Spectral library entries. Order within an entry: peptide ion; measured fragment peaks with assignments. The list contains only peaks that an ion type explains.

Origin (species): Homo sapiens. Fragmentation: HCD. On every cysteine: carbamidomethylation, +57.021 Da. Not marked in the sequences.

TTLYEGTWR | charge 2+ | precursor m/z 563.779
136.075	11	Y immonium
141.065	2	internal GT-H2O
158.091	1	y1-NH3+
159.076	3	internal GT
159.091	3	W immonium
175.107	27	a2+
175.119	7	y1+
185.092	31	b2-H2O+
187.144	9	internal TL-CO
203.102	26	b2+
215.138	5	internal TL
249.160	14	internal LY-CO
265.117	1	internal YE-CO
277.153	5	internal LY
293.114	4	internal YE
298.176	26	b3-H2O+
316.187	5	b3+
344.170	4	y2-NH3+
361.196	3	y2+
406.195	2	y6++
462.242	3	y3+
502.243	3	y4-NH3+
519.266	48	y4+
630.299	5	y5-H2O+
648.308	62	y5+
811.372	100	y6+
906.441	1	y7-H2O+
907.431	3	y7-NH3+
924.455	65	y7+
1025.501	4	y8+
Conf.: confident

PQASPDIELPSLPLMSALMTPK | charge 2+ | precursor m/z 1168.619
129.103	7	y1-H2O+
147.113	6	y1+
167.082	13	internal SP-H2O
183.150	12	internal LP-CO
185.093	13	internal SP
198.124	17	a2+
200.104	6	internal QA
201.124	7	internal SL
211.145	11	internal LP
213.088	44	internal PD
226.119	100	b2+
243.133	8	internal IE
244.166	23	y2+
297.156	54	b3+
300.119	12	internal SPD
326.172	18	internal PDI
342.185	8	internal PLM
345.215	11	y3+
356.192	6	a4+
366.178	31	b4-H2O+
384.189	50	b4+
455.215	17	internal PDIE
458.246	6	y4-H2O+
568.301	16	internal PDIEL
578.256	13	b6-H2O+
579.251	7	b6-NH3+
589.339	7	y5+
596.268	22	b6+
660.379	6	y6+
681.356	13	a7+
691.346	7	b7-H2O+
709.350	10	b7+
747.418	8	y7+
820.381	6	b8-H2O+
838.393	10	b8+
951.484	14	b9+
1088.592	27	y10+
1367.762	6	y13-H2O+
1385.759	70	y13+
1498.837	17	y14+
1627.885	10	y15+
1628.884	13	y15+ iso1
1953.032	5	y18+
Conf.: confident

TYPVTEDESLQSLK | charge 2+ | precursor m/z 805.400
129.102	2	y1-H2O+
130.086	2	y1-NH3+
136.075	9	Y immonium
147.113	10	y1+
169.134	63	internal PV-CO
197.128	39	internal PV
201.122	2	internal VT
237.123	51	a2+
265.120	16	b2+
280.165	2	internal PVT-H2O
298.176	9	internal PVT
347.228	9	y3+
362.167	3	b3+
427.218	3	internal PVTE
475.289	9	y4+
588.373	2	y5+
664.338	26	y12-H2O++
673.346	84	y12++
675.404	11	y6+
919.463	15	y8+
1048.518	22	y9+
1149.565	100	y10+
1248.640	15	y11+
1345.688	36	y12+
Conf.: confident

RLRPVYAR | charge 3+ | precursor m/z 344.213
112.087	22	R-NH3 immonium
136.076	50	Y immonium
157.108	5	y1-H2O+
158.092	21	y1-NH3+
169.133	38	internal PV-CO
175.119	71	y1+
197.128	16	internal PV
205.137	5	b3-NH3++
213.650	44	b3++
235.108	6	internal YA
242.197	5	a2+
246.156	30	y2+
253.165	15	b2-NH3+
253.663	12	b4-NH3++
270.192	21	b2+
303.173	17	y5++
311.711	5	b5++
338.538	79	prec-NH3+++
360.190	11	internal PVY
367.244	16	internal LRP
381.223	5	y6++
392.192	12	y3-NH3+
393.241	26	b6++
409.218	100	y3+
409.268	94	b3-NH3+
428.762	19	b7++
437.767	81	y7++
508.287	29	y4+
Conf.: confident